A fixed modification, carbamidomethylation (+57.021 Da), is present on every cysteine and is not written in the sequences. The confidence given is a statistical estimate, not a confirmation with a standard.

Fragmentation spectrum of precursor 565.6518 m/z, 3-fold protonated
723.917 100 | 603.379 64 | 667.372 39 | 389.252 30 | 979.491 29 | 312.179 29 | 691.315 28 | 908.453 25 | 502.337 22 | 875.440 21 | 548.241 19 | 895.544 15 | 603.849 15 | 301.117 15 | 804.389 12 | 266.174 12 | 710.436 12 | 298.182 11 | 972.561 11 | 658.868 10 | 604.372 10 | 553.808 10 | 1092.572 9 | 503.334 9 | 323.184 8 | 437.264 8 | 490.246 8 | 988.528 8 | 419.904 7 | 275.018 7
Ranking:
1. TFLQVAPEALTLLTR + a sodium ion in place of a proton (+21.982 Da) (site open) (90%)
What each peak is:
389.25 y3
502.34 y4
553.81 y10(2+)
603.38 y5
658.87 y12-NH3(2+)
667.37 y12(2+)
723.92 y13(2+)
908.45 b8
979.49 b9
1092.57 b10

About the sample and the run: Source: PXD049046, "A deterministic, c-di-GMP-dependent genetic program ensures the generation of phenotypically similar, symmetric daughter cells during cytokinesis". The origin of the sample is Myxococcus xanthus. Recorded for this sample: material: cells; treatment: biotin 100 µM and cephalexin 35 µg/ml; time: 4 h; medium: 1% CTT liquid medium; extract: streptavidin enrichment of biotinylated proteins, on-bead tryptic digest. Proteins were proteolysed with trypsin. MS/MS on Orbitrap Exploris 480, fragmentation by HCD.